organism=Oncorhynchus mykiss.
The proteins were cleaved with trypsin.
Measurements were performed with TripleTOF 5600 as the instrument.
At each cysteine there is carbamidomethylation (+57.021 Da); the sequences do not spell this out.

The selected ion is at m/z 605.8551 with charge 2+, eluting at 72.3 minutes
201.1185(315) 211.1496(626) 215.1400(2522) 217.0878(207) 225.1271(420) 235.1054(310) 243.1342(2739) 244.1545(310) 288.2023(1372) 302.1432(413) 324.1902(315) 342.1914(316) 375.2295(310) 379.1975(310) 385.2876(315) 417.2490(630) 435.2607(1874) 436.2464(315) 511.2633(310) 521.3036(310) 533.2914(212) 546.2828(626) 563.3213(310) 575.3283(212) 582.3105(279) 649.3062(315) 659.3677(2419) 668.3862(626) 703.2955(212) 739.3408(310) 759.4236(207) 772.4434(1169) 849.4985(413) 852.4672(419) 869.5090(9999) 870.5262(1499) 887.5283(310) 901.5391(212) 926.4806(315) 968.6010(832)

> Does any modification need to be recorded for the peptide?
No.

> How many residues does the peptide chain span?
Length: 10 residues.

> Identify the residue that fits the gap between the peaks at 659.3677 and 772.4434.
The residue mass of leucine or isoleucine (L/I) is 113.0841, which matches the gap of 113.0757.

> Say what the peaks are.
288.2023 y2 +LR, 417.2490 y3 +E, 546.2828 y4 +E, 659.3677 y5 +I, 772.4434 y6 +L, 869.5090 y7 +P, 435.2607 y7²⁺, 243.1342 b2 +EL, 852.4672 y7-NH3, 225.1271 b2-H2O, 324.1902 b3-H2O, 215.1400 a2, 582.3105 internal-PLIEE

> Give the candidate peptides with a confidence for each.
ELVPLIEELR
Confidence in the match: confident
Lower-ranked matches: none

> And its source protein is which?
Ragulator complex protein LAMTOR3 (GSONMT00080455001, A0A060W5D8), residues 130 to 139 (shared; other genes: 2).

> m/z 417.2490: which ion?
That peak, m/z 417.2490, is y3: the last 3 residues (ELR), charge 1+.